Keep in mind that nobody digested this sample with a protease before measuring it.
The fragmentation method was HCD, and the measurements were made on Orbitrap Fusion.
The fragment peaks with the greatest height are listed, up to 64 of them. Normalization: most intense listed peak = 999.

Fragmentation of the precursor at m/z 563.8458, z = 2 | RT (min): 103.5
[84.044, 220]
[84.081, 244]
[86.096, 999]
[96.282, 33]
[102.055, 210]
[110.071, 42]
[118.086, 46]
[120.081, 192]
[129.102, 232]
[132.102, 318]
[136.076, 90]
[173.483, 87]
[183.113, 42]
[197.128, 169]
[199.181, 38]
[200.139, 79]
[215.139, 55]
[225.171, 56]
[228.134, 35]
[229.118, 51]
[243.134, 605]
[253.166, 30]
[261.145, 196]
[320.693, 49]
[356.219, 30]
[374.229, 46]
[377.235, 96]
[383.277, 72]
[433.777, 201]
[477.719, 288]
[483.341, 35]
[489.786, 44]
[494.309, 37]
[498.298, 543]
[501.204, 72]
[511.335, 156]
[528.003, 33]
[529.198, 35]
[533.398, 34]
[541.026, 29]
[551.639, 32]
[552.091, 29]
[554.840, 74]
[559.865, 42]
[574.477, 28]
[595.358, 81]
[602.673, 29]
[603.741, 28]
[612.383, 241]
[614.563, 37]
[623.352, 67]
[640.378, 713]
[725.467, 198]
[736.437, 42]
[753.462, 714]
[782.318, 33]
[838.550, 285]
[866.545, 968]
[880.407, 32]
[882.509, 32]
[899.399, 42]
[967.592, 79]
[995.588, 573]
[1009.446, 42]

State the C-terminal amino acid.
Leucine or isoleucine (L/I)

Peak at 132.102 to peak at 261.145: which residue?
The residue mass of glutamate (E) is 129.043, which matches the gap of 129.043.

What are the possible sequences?
RLLQELLEL
Confidence: 0.99
Could also be: n/a

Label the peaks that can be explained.
E-H2O immonium = 84.04; L/I immonium = 86.10; E immonium = 102.06; y1 = 132.10; y2-H2O = 243.13; b2-NH3 = 253.17; y2 = 261.15; b5++ = 320.69; y3-H2O = 356.22; y3 = 374.23; b6++ = 377.24; b3 = 383.28; b7++ = 433.78; a4 = 483.34; b8-NH3++ = 489.79; b4-NH3 = 494.31; b8++ = 498.30; b4 = 511.34; prec-H2O++ = 554.84; a5 = 612.38; b5-NH3 = 623.35; b5 = 640.38; a6 = 725.47; b6-NH3 = 736.44; b6 = 753.46; a7 = 838.55; b7 = 866.55; a8 = 967.59; b8 = 995.59

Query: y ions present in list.
y1, y2 and y3.

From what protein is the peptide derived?
Dynein axonemal assembly factor 19 (DNAAF19, Q8IW40), residues 230 to 238.

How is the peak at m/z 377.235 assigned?
The identity of the m/z 377.235 peak is b6++: the first 6 residues (RLLQEL), charge 2+.